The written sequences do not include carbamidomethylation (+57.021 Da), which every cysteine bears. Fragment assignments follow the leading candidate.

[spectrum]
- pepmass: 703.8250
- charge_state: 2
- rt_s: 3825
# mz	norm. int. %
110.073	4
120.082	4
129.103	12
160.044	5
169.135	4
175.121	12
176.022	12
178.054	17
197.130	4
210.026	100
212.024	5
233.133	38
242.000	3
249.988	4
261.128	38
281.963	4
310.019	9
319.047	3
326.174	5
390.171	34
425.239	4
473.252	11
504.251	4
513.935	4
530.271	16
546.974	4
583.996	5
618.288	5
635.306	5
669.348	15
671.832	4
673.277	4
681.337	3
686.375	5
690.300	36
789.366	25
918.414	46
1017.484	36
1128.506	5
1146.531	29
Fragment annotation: y1 175.121; y5 473.252; y6 530.271; y7 690.300; y8 789.366; y9 918.414; y10 1017.484; y11 1146.531; b2 261.128; b3 390.171; b5 618.288; y7-NH3 673.277; y11-H2O 1128.506; b2-CH4SO 197.130; b3-CH4SO 326.174; b4-CH4SO 425.239; a2 233.133; precursor-CH4SO++ 671.832
Candidate sequences:
#1 M[+15.9949]LEVEVCGPGSGR (0.99)
Modifications: oxidation on M1; Monoisotopic mass: 1405.6330 Da; Precursor mass error: +1.7 ppm; Share of listed intensity explained: 60%; Cleavages seen: 8 of 12; Neutral mass: 1405.635 Da; Order not shown by the fragments: M1-L2, P9-G12

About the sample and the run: Protein digestion was performed with trypsin. The instrument in this experiment was Q Exactive.